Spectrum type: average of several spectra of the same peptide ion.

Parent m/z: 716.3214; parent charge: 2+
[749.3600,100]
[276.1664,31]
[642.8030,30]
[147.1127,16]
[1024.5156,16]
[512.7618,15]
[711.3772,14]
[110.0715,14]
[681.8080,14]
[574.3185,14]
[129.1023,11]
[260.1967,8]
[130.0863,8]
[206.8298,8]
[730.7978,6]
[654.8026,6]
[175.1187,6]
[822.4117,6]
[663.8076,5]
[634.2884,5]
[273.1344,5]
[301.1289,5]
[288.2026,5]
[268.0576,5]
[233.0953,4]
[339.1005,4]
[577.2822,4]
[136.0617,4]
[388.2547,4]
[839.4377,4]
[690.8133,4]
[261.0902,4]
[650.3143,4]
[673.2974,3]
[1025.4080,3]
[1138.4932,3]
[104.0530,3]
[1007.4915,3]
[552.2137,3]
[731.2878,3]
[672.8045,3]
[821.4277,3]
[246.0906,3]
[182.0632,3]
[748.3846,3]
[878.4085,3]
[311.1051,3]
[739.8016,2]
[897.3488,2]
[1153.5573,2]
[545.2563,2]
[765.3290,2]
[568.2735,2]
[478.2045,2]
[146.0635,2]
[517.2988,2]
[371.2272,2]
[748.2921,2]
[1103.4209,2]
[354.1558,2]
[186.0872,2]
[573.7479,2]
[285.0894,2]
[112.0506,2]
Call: M(+15.99)MEGQQHGEQLK (0.80); or MM(+15.99)EGQQHGEQLK (0.15)
Positional isomers that this scan does not fully resolve.
Source protein: Aromatic amino acid transport protein AroP (aroP, P15993)
Protein's organism: Escherichia coli
Assigned peaks for the leading candidate: 104.0530 (imm M) | 110.0715 (imm H) | 129.1023 (y1-H2O) | 130.0863 (y1-NH3) | 147.1127 (y1) | 260.1967 (y2) | 371.2272 (y3-NH3) | 388.2547 (y3) | 512.7618 (y9++) | 517.2988 (y4) | 568.2735 (y10-H2O++) | 574.3185 (y5) | 577.2822 (y10++) | 642.8030 (y11++) | 711.3772 (y6) | 821.4277 (y7-H2O) | 822.4117 (y7-NH3) | 839.4377 (y7) | 1007.4915 (y9-NH3) | 1024.5156 (y9) | 1153.5573 (y10)

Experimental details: This sample is of Escherichia coli origin. Acquired with HCD fragmentation.